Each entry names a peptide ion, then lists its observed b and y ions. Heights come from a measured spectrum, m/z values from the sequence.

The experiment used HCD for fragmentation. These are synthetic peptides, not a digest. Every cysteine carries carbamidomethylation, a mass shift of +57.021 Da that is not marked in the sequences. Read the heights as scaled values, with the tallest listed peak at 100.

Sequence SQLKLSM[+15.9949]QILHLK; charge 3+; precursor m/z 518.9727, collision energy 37
1) 147.113 -- 40 [y1+]
2) 216.098 -- 100 [b2+]
3) 260.197 -- 45 [y2+]
4) 329.182 -- 13 [b3+]
5) 397.256 -- 57 [y3+]
6) 402.718 -- 5 [b7++]
7) 449.763 -- 1 [y7++]
8) 457.277 -- 5 [b4+]
9) 493.279 -- 7 [y8++]
10) 510.340 -- 69 [y4+]
11) 549.821 -- 5 [y9++]
12) 570.361 -- 7 [b5+]
13) 613.868 -- 19 [y10++]
14) 623.424 -- 29 [y5+]
15) 648.361 -- 2 [b11++]
16) 657.393 -- 10 [b6+]
17) 670.410 -- 18 [y11++]
18) 751.482 -- 18 [y6+]
19) 804.428 -- 7 [b7+]
20) 898.518 -- 6 [y7+]
21) 932.487 -- 7 [b8+]
22) 985.550 -- 18 [y8+]
23) 1098.634 -- 19 [y9+]

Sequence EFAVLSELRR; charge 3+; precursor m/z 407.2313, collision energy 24
1) 175.119 -- 2 [y1+]
2) 222.656 -- 2 [y3++]
3) 277.118 -- 1 [b2+]
4) 287.177 -- 1 [y4++]
5) 330.693 -- 18 [y5++]
6) 348.155 -- 1 [b3+]
7) 387.235 -- 100 [y6++]
8) 436.769 -- 40 [y7++]
9) 444.304 -- 1 [y3+]
10) 472.288 -- 69 [y8++]
11) 545.822 -- 4 [y9++]
12) 573.347 -- 1 [y4+]
13) 660.379 -- 1 [y5+]
14) 773.463 -- 1 [y6+]

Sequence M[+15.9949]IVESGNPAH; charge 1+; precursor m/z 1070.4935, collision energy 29
1) 156.077 -- 25 [y1+]
2) 227.114 -- 5 [y2+]
3) 261.127 -- 10 [b2+]
4) 324.167 -- 100 [y3+]
5) 360.195 -- 17 [b3+]
6) 438.210 -- 15 [y4+]
7) 489.238 -- 10 [b4+]
8) 495.231 -- 18 [y5+]
9) 576.270 -- 5 [b5+]
10) 582.263 -- 31 [y6+]
11) 633.291 -- 3 [b6+]
12) 711.306 -- 17 [y7+]
13) 747.334 -- 17 [b7+]
14) 810.374 -- 15 [y8+]
15) 844.387 -- 3 [b8+]
16) 915.424 -- 9 [b9+]
17) 923.458 -- 3 [y9+]

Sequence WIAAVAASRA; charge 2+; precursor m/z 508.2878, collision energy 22
1) 246.156 -- 1 [y2+]
2) 287.669 -- 1 [y6++]
3) 300.171 -- 44 [b2+]
4) 333.188 -- 3 [y3+]
5) 358.706 -- 1 [y8++]
6) 371.208 -- 15 [b3+]
7) 404.225 -- 9 [y4+]
8) 415.248 -- 1 [y9++]
9) 442.245 -- 10 [b4+]
10) 463.764 -- 8 [b9++]
11) 475.262 -- 29 [y5+]
12) 541.313 -- 9 [b5+]
13) 574.331 -- 19 [y6+]
14) 612.350 -- 3 [b6+]
15) 645.368 -- 19 [y7+]
16) 683.388 -- 1 [b7+]
17) 716.405 -- 100 [y8+]
18) 770.420 -- 1 [b8+]
19) 829.489 -- 5 [y9+]

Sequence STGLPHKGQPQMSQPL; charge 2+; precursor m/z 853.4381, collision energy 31
1) 132.102 -- 3 [y1+]
2) 189.087 -- 11 [b2+]
3) 229.155 -- 100 [y2+]
4) 246.108 -- 15 [b3+]
5) 359.193 -- 8 [b4+]
6) 566.299 -- 8 [b11++]
7) 593.304 -- 4 [b6+]
8) 631.819 -- 11 [b12++]
9) 674.346 -- 15 [y12++]
10) 675.335 -- 8 [b13++]
11) 721.399 -- 9 [b7+]
12) 739.364 -- 32 [b14++]
13) 800.397 -- 12 [y7+]
14) 906.479 -- 36 [b9+]
15) 1131.591 -- 4 [b11+]
16) 1347.684 -- 13 [y12+]
17) 1349.663 -- 7 [b13+]
18) 1477.722 -- 23 [b14+]

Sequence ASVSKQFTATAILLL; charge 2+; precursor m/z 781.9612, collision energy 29
1) 132.102 -- 4 [y1+]
2) 159.076 -- 4 [b2+]
3) 245.186 -- 47 [y2+]
4) 258.145 -- 3 [b3+]
5) 345.177 -- 14 [b4+]
6) 358.270 -- 10 [y3+]
7) 425.227 -- 2 [b8++]
8) 460.745 -- 8 [b9++]
9) 471.354 -- 2 [y4+]
10) 473.272 -- 5 [b5+]
11) 511.269 -- 50 [b10++]
12) 546.788 -- 100 [b11++]
13) 601.330 -- 9 [b6+]
14) 603.330 -- 73 [b12++]
15) 659.872 -- 19 [b13++]
16) 748.399 -- 12 [b7+]
17) 849.446 -- 8 [b8+]
18) 920.484 -- 15 [b9+]
19) 1021.531 -- 9 [b10+]
20) 1092.568 -- 86 [b11+]
21) 1205.652 -- 49 [b12+]
22) 1318.737 -- 21 [b13+]

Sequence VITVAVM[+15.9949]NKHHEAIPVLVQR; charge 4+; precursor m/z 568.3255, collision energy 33
1) 175.119 -- 17 [y1+]
2) 201.627 -- 3 [y3++]
3) 213.160 -- 45 [b2+]
4) 258.169 -- 3 [y4++]
5) 303.178 -- 20 [y2+]
6) 314.207 -- 10 [b3+]
7) 356.229 -- 47 [y6++]
8) 402.246 -- 54 [y3+]
9) 412.771 -- 1 [y7++]
10) 413.276 -- 2 [b4+]
11) 484.313 -- 2 [b5+]
12) 515.330 -- 98 [y4+]
13) 520.617 -- 1 [b14+++]
14) 563.307 -- 1 [y14+++]
15) 581.341 -- 7 [y10++]
16) 596.330 -- 2 [y15+++]
17) 614.398 -- 24 [y5+]
18) 620.009 -- 10 [y16+++]
19) 649.870 -- 3 [y11++]
20) 653.031 -- 6 [y17+++]
21) 686.714 -- 29 [y18+++]
22) 688.361 -- 5 [b12++]
23) 711.451 -- 100 [y6+]
24) 723.880 -- 23 [b13++]
25) 770.939 -- 4 [y13++]
26) 780.422 -- 40 [b14++]
27) 824.535 -- 5 [y7+]
28) 828.948 -- 3 [b15++]
29) 844.457 -- 6 [y14++]
30) 844.460 -- 6 [b8+]
31) 878.482 -- 7 [b16++]
32) 893.991 -- 6 [y15++]
33) 895.572 -- 9 [y8+]
34) 929.509 -- 21 [y16++]
35) 979.044 -- 2 [y17++]
36) 1024.615 -- 6 [y9+]
37) 1161.674 -- 3 [y10+]
38) 1298.733 -- 2 [y11+]

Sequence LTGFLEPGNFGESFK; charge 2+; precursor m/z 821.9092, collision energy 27
1) 147.113 -- 5 [y1+]
2) 215.139 -- 12 [b2+]
3) 272.160 -- 4 [b3+]
4) 294.181 -- 1 [y2+]
5) 381.213 -- 3 [y3+]
6) 419.229 -- 17 [b4+]
7) 491.735 -- 5 [y9++]
8) 532.313 -- 8 [b5+]
9) 567.277 -- 6 [y5+]
10) 612.798 -- 1 [y11++]
11) 661.356 -- 11 [b6+]
12) 714.346 -- 4 [y6+]
13) 828.389 -- 2 [y7+]
14) 885.410 -- 4 [y8+]
15) 982.463 -- 100 [y9+]
16) 1111.505 -- 24 [y10+]
17) 1224.589 -- 15 [y11+]
18) 1371.658 -- 2 [y12+]
19) 1428.679 -- 6 [y13+]

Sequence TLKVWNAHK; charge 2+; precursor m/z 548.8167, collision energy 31
1) 147.113 -- 20 [y1+]
2) 215.139 -- 20 [b2+]
3) 284.172 -- 18 [y2+]
4) 343.234 -- 11 [b3+]
5) 355.209 -- 9 [y3+]
6) 377.703 -- 2 [y6++]
7) 441.751 -- 69 [y7++]
8) 469.252 -- 12 [y4+]
9) 498.293 -- 13 [y8++]
10) 655.331 -- 74 [y5+]
11) 742.425 -- 4 [b6+]
12) 754.399 -- 100 [y6+]
13) 813.462 -- 9 [b7+]
14) 882.494 -- 70 [y7+]
15) 950.521 -- 8 [b8+]

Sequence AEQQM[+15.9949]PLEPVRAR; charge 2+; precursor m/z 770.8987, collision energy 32
1) 175.119 -- 80 [y1+]
2) 201.087 -- 21 [b2+]
3) 246.156 -- 17 [y2+]
4) 329.146 -- 55 [b3+]
5) 457.204 -- 43 [b4+]
6) 469.283 -- 38 [y8++]
7) 598.378 -- 100 [y5+]
8) 604.240 -- 27 [b5+]
9) 670.859 -- 45 [y11++]
10) 937.558 -- 71 [y8+]

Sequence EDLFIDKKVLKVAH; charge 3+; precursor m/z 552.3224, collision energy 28
1) 156.077 -- 45 [y1+]
2) 227.114 -- 15 [y2+]
3) 227.642 -- 1 [y4++]
4) 245.077 -- 43 [b2+]
5) 284.184 -- 7 [y5++]
6) 326.182 -- 10 [y3+]
7) 333.719 -- 12 [y6++]
8) 358.161 -- 21 [b3+]
9) 397.766 -- 6 [y7++]
10) 454.277 -- 19 [y4+]
11) 461.813 -- 66 [y8++]
12) 505.229 -- 7 [b4+]
13) 519.327 -- 49 [y9++]
14) 544.803 -- 4 [b9++]
15) 567.361 -- 32 [y5+]
16) 575.869 -- 92 [y10++]
17) 618.313 -- 1 [b5+]
18) 649.403 -- 100 [y11++]
19) 665.392 -- 2 [b11++]
20) 666.430 -- 17 [y6+]
21) 705.945 -- 52 [y12++]
22) 714.927 -- 1 [b12++]
23) 733.340 -- 2 [b6+]
24) 750.445 -- 14 [b13++]
25) 763.459 -- 18 [y13++]
26) 794.525 -- 7 [y7+]
27) 922.620 -- 2 [y8+]
28) 989.530 -- 2 [b8+]
29) 1037.647 -- 2 [y9+]